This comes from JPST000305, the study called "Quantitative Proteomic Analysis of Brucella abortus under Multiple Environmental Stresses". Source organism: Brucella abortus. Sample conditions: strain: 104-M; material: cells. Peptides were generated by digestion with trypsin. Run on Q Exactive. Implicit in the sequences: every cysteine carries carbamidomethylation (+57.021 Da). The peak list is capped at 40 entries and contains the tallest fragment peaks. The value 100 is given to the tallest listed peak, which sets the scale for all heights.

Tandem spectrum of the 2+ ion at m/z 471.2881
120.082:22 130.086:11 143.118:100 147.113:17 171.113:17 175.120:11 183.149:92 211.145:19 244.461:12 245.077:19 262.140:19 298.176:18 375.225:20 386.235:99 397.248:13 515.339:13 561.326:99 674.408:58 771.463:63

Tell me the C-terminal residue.
Lysine, written K.

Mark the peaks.
147.113 y1
262.140 y2
375.225 y3
561.326 y5
674.408 y6
771.463 y7
386.235 y7^2
171.113 b2
130.086 y1-NH3
143.118 a2
183.149 internal-LP-CO
211.145 internal-LP
298.176 internal-PLS
397.248 internal-PLSV

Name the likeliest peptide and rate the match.
GLPLSVIDK
Posterior probability: 0.99
Not ruled out: none